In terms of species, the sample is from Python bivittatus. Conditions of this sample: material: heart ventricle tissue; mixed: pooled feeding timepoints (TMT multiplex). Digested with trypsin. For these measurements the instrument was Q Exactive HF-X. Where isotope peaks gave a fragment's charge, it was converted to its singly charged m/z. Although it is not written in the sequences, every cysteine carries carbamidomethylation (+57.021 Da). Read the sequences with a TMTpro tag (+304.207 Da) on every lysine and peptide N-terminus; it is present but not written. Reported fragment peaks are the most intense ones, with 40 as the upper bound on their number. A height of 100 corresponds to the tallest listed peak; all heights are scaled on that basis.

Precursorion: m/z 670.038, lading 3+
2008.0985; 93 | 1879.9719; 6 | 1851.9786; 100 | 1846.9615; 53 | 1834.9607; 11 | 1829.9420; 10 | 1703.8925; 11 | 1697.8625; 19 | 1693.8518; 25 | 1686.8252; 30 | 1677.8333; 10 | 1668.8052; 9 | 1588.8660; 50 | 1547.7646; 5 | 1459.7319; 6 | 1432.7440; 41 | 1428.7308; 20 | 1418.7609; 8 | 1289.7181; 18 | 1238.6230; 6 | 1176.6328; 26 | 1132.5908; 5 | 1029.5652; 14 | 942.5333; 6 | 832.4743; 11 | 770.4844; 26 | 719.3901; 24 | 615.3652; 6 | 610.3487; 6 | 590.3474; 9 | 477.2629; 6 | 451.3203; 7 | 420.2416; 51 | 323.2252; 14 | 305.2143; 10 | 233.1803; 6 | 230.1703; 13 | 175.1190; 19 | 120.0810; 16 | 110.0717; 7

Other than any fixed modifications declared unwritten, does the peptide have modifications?
No.

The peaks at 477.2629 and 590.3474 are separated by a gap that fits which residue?
Gap: 113.0845 | Match: leucine or isoleucine (L/I) | Residue mass: 113.0841

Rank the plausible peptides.
#1 DGIEIFSGDKYR (99%)

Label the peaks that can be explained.
* 120.0810 = immonium F
* 175.1190 = y1
* 305.2143 = intact tag
* 420.2416 = b1
* 477.2629 = b2
* 590.3474 = b3
* 719.3901 = b4
* 770.4844 = y3
* 832.4743 = b5
* 942.5333 = y5
* 1029.5652 = y6
* 1176.6328 = y7
* 1238.6230 = b9
* 1289.7181 = y8
* 1418.7609 = y9
* 1588.8660 = y11
* 2008.0985 = p

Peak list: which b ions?
b1, b2, b3, b4, b5 and b9.